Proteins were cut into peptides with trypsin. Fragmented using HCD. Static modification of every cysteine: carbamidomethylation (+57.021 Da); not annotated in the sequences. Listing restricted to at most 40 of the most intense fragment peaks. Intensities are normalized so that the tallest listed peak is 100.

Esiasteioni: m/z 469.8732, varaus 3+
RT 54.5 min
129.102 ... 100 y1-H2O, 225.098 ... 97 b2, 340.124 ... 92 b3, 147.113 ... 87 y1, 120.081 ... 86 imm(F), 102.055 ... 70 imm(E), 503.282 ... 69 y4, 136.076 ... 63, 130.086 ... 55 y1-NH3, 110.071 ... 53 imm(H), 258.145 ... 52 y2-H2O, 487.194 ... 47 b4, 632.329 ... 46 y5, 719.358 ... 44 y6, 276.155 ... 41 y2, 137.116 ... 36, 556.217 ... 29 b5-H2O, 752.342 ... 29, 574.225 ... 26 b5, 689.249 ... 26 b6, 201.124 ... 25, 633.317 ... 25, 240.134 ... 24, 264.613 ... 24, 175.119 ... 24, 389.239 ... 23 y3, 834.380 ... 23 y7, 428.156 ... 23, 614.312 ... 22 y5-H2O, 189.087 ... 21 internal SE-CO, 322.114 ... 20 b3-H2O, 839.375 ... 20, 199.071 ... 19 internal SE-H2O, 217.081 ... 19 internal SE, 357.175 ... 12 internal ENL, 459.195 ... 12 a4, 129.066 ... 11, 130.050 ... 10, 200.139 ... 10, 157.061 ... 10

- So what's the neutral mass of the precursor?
  1406.598 Da, calculated as (m/z − 1.00728) × 3.

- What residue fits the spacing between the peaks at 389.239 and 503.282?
  A residue mass of 114.043, that of asparagine (N), matches the observed gap of 114.043.

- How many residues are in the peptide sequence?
  Peptide length = 12 residues.

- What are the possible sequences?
  SHDFSN(deam)SENLEK
Confidence: very strong

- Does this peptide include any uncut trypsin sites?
  No site was missed.

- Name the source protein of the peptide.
  Protein mono-ADP-ribosyltransferase PARP12 (PARP12, Q9H0J9), residues 198 to 209.

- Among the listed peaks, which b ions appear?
  b2, b3, b4, b5 and b6.

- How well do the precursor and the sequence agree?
  Expected m/z 469.8723; deviation +2.0 ppm.